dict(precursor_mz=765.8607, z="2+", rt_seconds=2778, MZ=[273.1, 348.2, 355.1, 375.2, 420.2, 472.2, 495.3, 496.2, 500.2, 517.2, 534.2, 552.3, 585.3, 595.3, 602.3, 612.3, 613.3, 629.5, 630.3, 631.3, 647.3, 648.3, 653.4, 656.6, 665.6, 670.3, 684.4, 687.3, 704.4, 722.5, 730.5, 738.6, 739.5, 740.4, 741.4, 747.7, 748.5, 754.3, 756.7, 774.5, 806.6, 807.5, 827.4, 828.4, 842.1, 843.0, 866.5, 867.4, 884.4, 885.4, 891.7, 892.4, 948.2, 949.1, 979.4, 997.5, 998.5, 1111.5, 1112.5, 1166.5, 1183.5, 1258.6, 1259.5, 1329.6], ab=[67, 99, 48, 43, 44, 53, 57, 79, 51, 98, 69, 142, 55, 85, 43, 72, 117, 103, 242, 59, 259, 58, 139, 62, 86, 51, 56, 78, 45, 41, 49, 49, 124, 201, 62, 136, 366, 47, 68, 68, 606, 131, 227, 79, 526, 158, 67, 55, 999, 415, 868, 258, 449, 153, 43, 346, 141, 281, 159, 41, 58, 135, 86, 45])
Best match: SNAFNLGSSTGFSNK
Estimated confidence: firm, 99%
Modified residues: none; Formula: C65H99N19O24; Calculated monoisotopic mass: 1529.7110 Da; Mass error: -2.7 ppm; Intensity explained: 49%; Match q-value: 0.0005; Measured neutral mass: 1529.707 Da; Residues the ladder does not order: S1-N2, S13-K15
Matched peaks: 273.1 b3 | 348.2 y3 | 420.2 b4 | 495.3 y4 | 517.2 b5-NH3 | 552.3 y5 | 630.3 b6-NH3 | 631.3 b6-NH3 13C | 647.3 b6 | 648.3 b6 13C | 653.4 y6 | 665.6 y13 2+ | 687.3 b7-NH3 | 704.4 b7 | 740.4 y7 | 741.4 y7 13C | 827.4 y8 | 828.4 y8 13C | 866.5 y9-H2O | 884.4 y9 | 885.4 y9 13C | 979.4 b10 | 997.5 y10 | 998.5 y10 13C | 1111.5 y11 | 1112.5 y11 13C | 1166.5 b12-NH3 | 1183.5 b12 | 1258.6 y12 | 1259.5 y12 13C | 1329.6 y13

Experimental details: Digested with trypsin. Precursors were fragmented using CID; instrument: LTQ Orbitrap Velos. Expect fragment mass errors of up to 0.5 m/z.